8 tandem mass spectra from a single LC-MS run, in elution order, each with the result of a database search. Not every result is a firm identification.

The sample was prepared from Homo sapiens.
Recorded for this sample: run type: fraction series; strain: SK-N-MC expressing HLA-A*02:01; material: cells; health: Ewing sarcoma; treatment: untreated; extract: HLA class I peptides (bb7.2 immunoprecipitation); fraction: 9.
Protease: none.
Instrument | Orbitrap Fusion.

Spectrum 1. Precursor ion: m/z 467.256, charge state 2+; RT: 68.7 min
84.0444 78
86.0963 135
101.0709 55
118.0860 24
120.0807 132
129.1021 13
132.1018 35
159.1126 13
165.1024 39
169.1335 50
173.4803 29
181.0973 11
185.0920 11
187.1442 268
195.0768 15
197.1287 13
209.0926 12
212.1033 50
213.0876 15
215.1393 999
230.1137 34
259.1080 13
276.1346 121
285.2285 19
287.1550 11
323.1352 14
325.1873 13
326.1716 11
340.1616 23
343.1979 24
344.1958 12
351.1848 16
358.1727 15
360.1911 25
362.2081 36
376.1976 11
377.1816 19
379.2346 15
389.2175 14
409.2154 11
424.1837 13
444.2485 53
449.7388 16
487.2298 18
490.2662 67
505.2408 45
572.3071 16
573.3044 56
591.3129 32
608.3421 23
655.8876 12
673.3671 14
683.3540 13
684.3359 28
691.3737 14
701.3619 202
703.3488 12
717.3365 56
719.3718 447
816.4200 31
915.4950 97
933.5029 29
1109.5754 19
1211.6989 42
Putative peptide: TLFQTQPV
Posterior probability: 0.99
Alternatives: n/a
Ions assigned:
84.0444 78 immonium Q-NH3
86.0963 135 immonium L/I
101.0709 55 immonium Q
118.0860 24 y1+
120.0807 132 immonium F
129.1021 13 n/a
132.1018 35 n/a
159.1126 13 n/a
165.1024 39 n/a
169.1335 50 n/a
173.4803 29 n/a
181.0973 11 n/a
185.0920 11 n/a
187.1442 268 a2+
195.0768 15 n/a
197.1287 13 b2-H2O+
209.0926 12 n/a
212.1033 50 internal QT-H2O
213.0876 15 n/a
215.1393 999 b2+
230.1137 34 internal QT
259.1080 13 n/a
276.1346 121 internal FQ
285.2285 19 n/a
287.1550 11 n/a
323.1352 14 n/a
325.1873 13 y3-H2O+
326.1716 11 y3-NH3+
340.1616 23 internal QTQ-H2O
343.1979 24 y3+
344.1958 12 b3-H2O+
351.1848 16 n/a
358.1727 15 internal QTQ
360.1911 25 n/a
362.2081 36 b3+
376.1976 11 n/a
377.1816 19 internal FQT
379.2346 15 n/a
389.2175 14 internal LFQ
409.2154 11 n/a
424.1837 13 n/a
444.2485 53 y4+
449.7388 16 n/a
487.2298 18 n/a
490.2662 67 b4+
505.2408 45 internal FQTQ
572.3071 16 y5+
573.3044 56 b5-H2O+
591.3129 32 b5+
608.3421 23 n/a
655.8876 12 n/a
673.3671 14 n/a
683.3540 13 n/a
684.3359 28 n/a
691.3737 14 a6+
701.3619 202 b6-H2O+
703.3488 12 n/a
717.3365 56 n/a
719.3718 447 b6+
816.4200 31 b7+
915.4950 97 n/a
933.5029 29 precursor+
1109.5754 19 n/a
1211.6989 42 n/a

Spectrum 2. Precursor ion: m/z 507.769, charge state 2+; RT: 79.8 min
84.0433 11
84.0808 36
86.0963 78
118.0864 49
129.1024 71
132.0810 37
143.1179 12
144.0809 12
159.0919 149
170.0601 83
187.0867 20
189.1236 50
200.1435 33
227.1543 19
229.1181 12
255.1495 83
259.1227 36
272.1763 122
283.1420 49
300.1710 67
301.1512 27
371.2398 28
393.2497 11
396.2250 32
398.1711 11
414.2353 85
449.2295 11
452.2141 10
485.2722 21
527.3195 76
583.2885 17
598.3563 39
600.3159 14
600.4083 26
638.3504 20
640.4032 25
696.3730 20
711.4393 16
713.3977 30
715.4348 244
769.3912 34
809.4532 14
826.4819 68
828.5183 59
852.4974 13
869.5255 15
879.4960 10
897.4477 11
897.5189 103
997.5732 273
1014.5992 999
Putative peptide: GPFADLAPGAV
Posterior probability: 0.85
Alternatives: something unlisted - 0.15
Ions assigned:
84.0433 11 n/a
84.0808 36 n/a
86.0963 78 immonium L/I
118.0864 49 y1+
129.1024 71 n/a
132.0810 37 n/a
143.1179 12 n/a
144.0809 12 n/a
159.0919 149 n/a
170.0601 83 n/a
187.0867 20 n/a
189.1236 50 y2+
200.1435 33 n/a
227.1543 19 n/a
229.1181 12 n/a
255.1495 83 n/a
259.1227 36 n/a
272.1763 122 n/a
283.1420 49 n/a
300.1710 67 n/a
301.1512 27 n/a
371.2398 28 n/a
393.2497 11 n/a
396.2250 32 n/a
398.1711 11 n/a
414.2353 85 y5+
449.2295 11 n/a
452.2141 10 n/a
485.2722 21 n/a
527.3195 76 y6+
583.2885 17 b6-H2O+
598.3563 39 n/a
600.3159 14 n/a
600.4083 26 n/a
638.3504 20 n/a
640.4032 25 n/a
696.3730 20 n/a
711.4393 16 n/a
713.3977 30 n/a
715.4348 244 n/a
769.3912 34 b8+
809.4532 14 n/a
826.4819 68 n/a
828.5183 59 n/a
852.4974 13 n/a
869.5255 15 n/a
879.4960 10 n/a
897.4477 11 b10+
897.5189 103 n/a
997.5732 273 n/a
1014.5992 999 n/a
Looks chimeric with: WLDGKIIAV (2+, m/z 507.80): b2+ 300.17, b5+ 600.32, y6+ 600.41, b6+ 713.40, y7+ 715.43, b7+ 826.48, y8+ 828.52, b8+ 897.52

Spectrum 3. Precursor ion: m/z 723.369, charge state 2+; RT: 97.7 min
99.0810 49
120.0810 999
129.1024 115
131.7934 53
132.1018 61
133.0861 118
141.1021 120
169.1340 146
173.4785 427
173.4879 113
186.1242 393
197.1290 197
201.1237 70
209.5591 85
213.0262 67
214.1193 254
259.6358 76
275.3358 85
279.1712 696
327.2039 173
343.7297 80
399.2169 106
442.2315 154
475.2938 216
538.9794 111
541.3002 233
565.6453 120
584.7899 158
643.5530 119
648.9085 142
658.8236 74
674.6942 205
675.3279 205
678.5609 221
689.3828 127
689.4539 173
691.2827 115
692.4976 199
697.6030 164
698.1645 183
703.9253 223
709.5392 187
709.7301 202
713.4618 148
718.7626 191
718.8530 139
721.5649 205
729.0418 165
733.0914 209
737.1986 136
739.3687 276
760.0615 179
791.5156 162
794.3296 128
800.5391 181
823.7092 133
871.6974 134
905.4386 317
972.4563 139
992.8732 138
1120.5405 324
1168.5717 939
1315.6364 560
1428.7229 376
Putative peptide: NVIDVNDNSPVFL
Posterior probability: 0.99
Alternatives: n/a
Ions assigned:
99.0810 49 n/a
120.0810 999 immonium F
129.1024 115 n/a
131.7934 53 n/a
132.1018 61 y1+
133.0861 118 n/a
141.1021 120 n/a
169.1340 146 n/a
173.4785 427 n/a
173.4879 113 n/a
186.1242 393 a2+
197.1290 197 n/a
201.1237 70 n/a
209.5591 85 n/a
213.0262 67 n/a
214.1193 254 b2+
259.6358 76 n/a
275.3358 85 n/a
279.1712 696 y2+
327.2039 173 b3+
343.7297 80 n/a
399.2169 106 n/a
442.2315 154 b4+
475.2938 216 y4+
538.9794 111 n/a
541.3002 233 b5+
565.6453 120 n/a
584.7899 158 n/a
643.5530 119 n/a
648.9085 142 n/a
658.8236 74 n/a
674.6942 205 n/a
675.3279 205 n/a
678.5609 221 n/a
689.3828 127 n/a
689.4539 173 n/a
691.2827 115 n/a
692.4976 199 n/a
697.6030 164 n/a
698.1645 183 n/a
703.9253 223 n/a
709.5392 187 n/a
709.7301 202 n/a
713.4618 148 n/a
718.7626 191 n/a
718.8530 139 n/a
721.5649 205 n/a
729.0418 165 n/a
733.0914 209 n/a
737.1986 136 n/a
739.3687 276 n/a
760.0615 179 n/a
791.5156 162 n/a
794.3296 128 n/a
800.5391 181 n/a
823.7092 133 n/a
871.6974 134 n/a
905.4386 317 y8+
972.4563 139 n/a
992.8732 138 n/a
1120.5405 324 n/a
1168.5717 939 n/a
1315.6364 560 n/a
1428.7229 376 n/a

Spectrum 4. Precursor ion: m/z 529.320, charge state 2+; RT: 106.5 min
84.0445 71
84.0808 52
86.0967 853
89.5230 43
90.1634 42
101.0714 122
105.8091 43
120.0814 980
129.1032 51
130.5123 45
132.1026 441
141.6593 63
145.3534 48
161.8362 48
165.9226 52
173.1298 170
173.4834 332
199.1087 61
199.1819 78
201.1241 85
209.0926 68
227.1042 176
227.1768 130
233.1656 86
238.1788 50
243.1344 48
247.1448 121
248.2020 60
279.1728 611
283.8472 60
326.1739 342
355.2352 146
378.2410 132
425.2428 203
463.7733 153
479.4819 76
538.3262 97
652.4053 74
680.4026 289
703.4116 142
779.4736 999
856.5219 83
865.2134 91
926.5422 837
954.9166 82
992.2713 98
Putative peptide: LLQPEVVFI
Posterior probability: 0.99
Alternatives: n/a
Ions assigned:
84.0445 71 immonium E-H2O
84.0808 52 n/a
86.0967 853 immonium L/I
89.5230 43 n/a
90.1634 42 n/a
101.0714 122 immonium Q
105.8091 43 n/a
120.0814 980 immonium F
129.1032 51 n/a
130.5123 45 n/a
132.1026 441 y1+
141.6593 63 n/a
145.3534 48 n/a
161.8362 48 n/a
165.9226 52 n/a
173.1298 170 n/a
173.4834 332 n/a
199.1087 61 internal PE-CO
199.1819 78 a2+
201.1241 85 n/a
209.0926 68 internal PE-H2O
227.1042 176 internal PE
227.1768 130 b2+
233.1656 86 n/a
238.1788 50 n/a
243.1344 48 n/a
247.1448 121 internal VF
248.2020 60 n/a
279.1728 611 y2+
283.8472 60 n/a
326.1739 342 internal PEV
355.2352 146 b3+
378.2410 132 y3+
425.2428 203 internal PEVV
463.7733 153 n/a
479.4819 76 n/a
538.3262 97 n/a
652.4053 74 a6+
680.4026 289 b6+
703.4116 142 y6+
779.4736 999 b7+
856.5219 83 n/a
865.2134 91 n/a
926.5422 837 b8+
954.9166 82 n/a
992.2713 98 n/a

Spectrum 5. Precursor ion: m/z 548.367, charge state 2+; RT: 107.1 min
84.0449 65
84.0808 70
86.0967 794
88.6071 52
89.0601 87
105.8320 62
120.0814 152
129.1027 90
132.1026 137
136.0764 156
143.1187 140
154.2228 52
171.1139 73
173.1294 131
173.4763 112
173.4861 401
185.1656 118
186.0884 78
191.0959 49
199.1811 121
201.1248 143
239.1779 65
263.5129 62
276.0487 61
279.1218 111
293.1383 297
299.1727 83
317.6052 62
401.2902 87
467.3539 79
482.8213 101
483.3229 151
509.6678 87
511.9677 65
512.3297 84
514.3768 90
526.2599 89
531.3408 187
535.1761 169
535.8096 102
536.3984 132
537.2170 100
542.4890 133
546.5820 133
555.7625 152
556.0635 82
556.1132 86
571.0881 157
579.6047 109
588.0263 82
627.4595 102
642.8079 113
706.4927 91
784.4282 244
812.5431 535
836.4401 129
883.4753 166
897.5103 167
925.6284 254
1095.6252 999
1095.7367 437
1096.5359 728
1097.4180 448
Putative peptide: GLLGQLIIRL
Posterior probability: 0.99
Alternatives: n/a
Ions assigned:
84.0449 65 immonium Q-NH3
84.0808 70 n/a
86.0967 794 immonium L/I
88.6071 52 n/a
89.0601 87 n/a
105.8320 62 n/a
120.0814 152 n/a
129.1027 90 n/a
132.1026 137 y1+
136.0764 156 n/a
143.1187 140 a2+
154.2228 52 n/a
171.1139 73 b2+
173.1294 131 n/a
173.4763 112 n/a
173.4861 401 n/a
185.1656 118 n/a
186.0884 78 n/a
191.0959 49 n/a
199.1811 121 n/a
201.1248 143 n/a
239.1779 65 n/a
263.5129 62 n/a
276.0487 61 n/a
279.1218 111 n/a
293.1383 297 n/a
299.1727 83 internal LGQ
317.6052 62 n/a
401.2902 87 y3+
467.3539 79 n/a
482.8213 101 b9++
483.3229 151 n/a
509.6678 87 n/a
511.9677 65 n/a
512.3297 84 n/a
514.3768 90 y4+
526.2599 89 n/a
531.3408 187 n/a
535.1761 169 n/a
535.8096 102 n/a
536.3984 132 n/a
537.2170 100 n/a
542.4890 133 n/a
546.5820 133 n/a
555.7625 152 n/a
556.0635 82 n/a
556.1132 86 n/a
571.0881 157 n/a
579.6047 109 n/a
588.0263 82 n/a
627.4595 102 y5+
642.8079 113 n/a
706.4927 91 n/a
784.4282 244 n/a
812.5431 535 y7+
836.4401 129 n/a
883.4753 166 n/a
897.5103 167 n/a
925.6284 254 y8+
1095.6252 999 n/a
1095.7367 437 precursor+
1096.5359 728 n/a
1097.4180 448 n/a

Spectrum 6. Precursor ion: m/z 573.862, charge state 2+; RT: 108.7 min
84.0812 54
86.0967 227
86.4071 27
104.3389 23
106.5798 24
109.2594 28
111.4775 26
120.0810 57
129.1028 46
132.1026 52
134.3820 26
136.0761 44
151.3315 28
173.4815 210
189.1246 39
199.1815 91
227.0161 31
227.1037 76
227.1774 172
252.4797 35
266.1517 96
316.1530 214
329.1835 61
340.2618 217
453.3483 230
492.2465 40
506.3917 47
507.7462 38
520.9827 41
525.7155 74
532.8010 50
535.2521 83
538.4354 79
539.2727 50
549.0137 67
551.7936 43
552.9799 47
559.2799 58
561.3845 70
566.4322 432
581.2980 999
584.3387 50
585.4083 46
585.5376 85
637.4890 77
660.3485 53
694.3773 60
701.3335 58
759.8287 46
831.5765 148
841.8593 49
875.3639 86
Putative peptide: LLLLLPPAPEA
Posterior probability: 0.99
Alternatives: n/a
Ions assigned:
84.0812 54 n/a
86.0967 227 immonium L/I
86.4071 27 n/a
104.3389 23 n/a
106.5798 24 n/a
109.2594 28 n/a
111.4775 26 n/a
120.0810 57 n/a
129.1028 46 n/a
132.1026 52 n/a
134.3820 26 n/a
136.0761 44 n/a
151.3315 28 n/a
173.4815 210 n/a
189.1246 39 n/a
199.1815 91 a2+
227.0161 31 n/a
227.1037 76 internal PE
227.1774 172 b2+
252.4797 35 n/a
266.1517 96 internal PPA
316.1530 214 y3+
329.1835 61 n/a
340.2618 217 b3+
453.3483 230 b4+
492.2465 40 internal PPAPE
506.3917 47 n/a
507.7462 38 n/a
520.9827 41 n/a
525.7155 74 n/a
532.8010 50 n/a
535.2521 83 n/a
538.4354 79 a5+
539.2727 50 n/a
549.0137 67 n/a
551.7936 43 n/a
552.9799 47 n/a
559.2799 58 n/a
561.3845 70 n/a
566.4322 432 b5+
581.2980 999 y6+
584.3387 50 n/a
585.4083 46 n/a
585.5376 85 n/a
637.4890 77 n/a
660.3485 53 n/a
694.3773 60 y7+
701.3335 58 n/a
759.8287 46 n/a
831.5765 148 b8+
841.8593 49 n/a
875.3639 86 n/a

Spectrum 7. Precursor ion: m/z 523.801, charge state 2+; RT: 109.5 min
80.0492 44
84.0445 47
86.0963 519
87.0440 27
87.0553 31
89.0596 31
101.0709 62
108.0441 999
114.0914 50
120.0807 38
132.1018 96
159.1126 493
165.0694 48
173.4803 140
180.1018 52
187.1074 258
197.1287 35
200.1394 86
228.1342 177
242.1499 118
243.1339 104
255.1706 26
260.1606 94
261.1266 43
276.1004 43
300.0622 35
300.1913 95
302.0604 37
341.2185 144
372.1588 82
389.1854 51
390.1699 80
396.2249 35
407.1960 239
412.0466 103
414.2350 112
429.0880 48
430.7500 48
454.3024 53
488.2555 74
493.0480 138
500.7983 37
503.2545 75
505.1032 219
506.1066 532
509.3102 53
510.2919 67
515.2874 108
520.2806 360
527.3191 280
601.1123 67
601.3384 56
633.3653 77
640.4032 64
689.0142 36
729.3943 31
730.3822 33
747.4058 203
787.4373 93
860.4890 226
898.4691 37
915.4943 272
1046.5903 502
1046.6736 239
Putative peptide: SVINILM(ox)QL
Posterior probability: 0.99
Alternatives: n/a
Ions assigned:
80.0492 44 n/a
84.0445 47 immonium Q-NH3
86.0963 519 immonium L/I
87.0440 27 n/a
87.0553 31 immonium N
89.0596 31 n/a
101.0709 62 immonium Q
108.0441 999 n/a
114.0914 50 y1-H2O+
120.0807 38 n/a
132.1018 96 y1+
159.1126 493 a2+
165.0694 48 n/a
173.4803 140 n/a
180.1018 52 n/a
187.1074 258 b2+
197.1287 35 n/a
200.1394 86 internal IN-CO
228.1342 177 internal IN
242.1499 118 y2-H2O+
243.1339 104 y2-NH3+
255.1706 26 n/a
260.1606 94 y2+
261.1266 43 internal LM(ox)
276.1004 43 internal M(ox)Q
300.0622 35 n/a
300.1913 95 b3+
302.0604 37 n/a
341.2185 144 internal INI
372.1588 82 n/a
389.1854 51 y3-H2O+
390.1699 80 y3-NH3+
396.2249 35 b4-H2O+
407.1960 239 y3+
412.0466 103 n/a
414.2350 112 b4+
429.0880 48 n/a
430.7500 48 n/a
454.3024 53 internal INIL
488.2555 74 internal NILM(ox)
493.0480 138 n/a
500.7983 37 n/a
503.2545 75 y4-NH3+
505.1032 219 n/a
506.1066 532 n/a
509.3102 53 b5-H2O+
510.2919 67 b5-NH3+
515.2874 108 precursor-NH3++
520.2806 360 y4+
527.3191 280 b5+
601.1123 67 n/a
601.3384 56 n/a
633.3653 77 y5+
640.4032 64 b6+
689.0142 36 n/a
729.3943 31 n/a
730.3822 33 y6-NH3+
747.4058 203 y6+
787.4373 93 b7+
860.4890 226 y7+
898.4691 37 b8-NH3+
915.4943 272 b8+
1046.5903 502 precursor+
1046.6736 239 n/a

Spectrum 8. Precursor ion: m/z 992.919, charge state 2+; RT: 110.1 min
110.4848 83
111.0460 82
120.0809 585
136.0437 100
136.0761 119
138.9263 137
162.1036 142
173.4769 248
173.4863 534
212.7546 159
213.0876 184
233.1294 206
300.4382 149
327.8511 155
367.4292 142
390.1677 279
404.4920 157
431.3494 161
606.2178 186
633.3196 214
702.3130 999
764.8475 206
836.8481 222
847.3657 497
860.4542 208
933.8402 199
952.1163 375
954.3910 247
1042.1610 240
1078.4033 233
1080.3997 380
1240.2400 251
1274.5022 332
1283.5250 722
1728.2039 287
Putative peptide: SM(ox)QNEQLSDSFPYEFF
Posterior probability: 0.60
Alternatives: something unlisted - 0.40
Ions assigned:
110.4848 83 n/a
111.0460 82 n/a
120.0809 585 immonium F
136.0437 100 n/a
136.0761 119 immonium Y
138.9263 137 n/a
162.1036 142 n/a
173.4769 248 n/a
173.4863 534 n/a
212.7546 159 n/a
213.0876 184 n/a
233.1294 206 n/a
300.4382 149 n/a
327.8511 155 n/a
367.4292 142 n/a
390.1677 279 internal PYE
404.4920 157 n/a
431.3494 161 n/a
606.2178 186 b5+
633.3196 214 n/a
702.3130 999 y5+
764.8475 206 n/a
836.8481 222 n/a
847.3657 497 b7+
860.4542 208 n/a
933.8402 199 n/a
952.1163 375 n/a
954.3910 247 n/a
1042.1610 240 n/a
1078.4033 233 n/a
1080.3997 380 n/a
1240.2400 251 n/a
1274.5022 332 n/a
1283.5250 722 b11+
1728.2039 287 n/a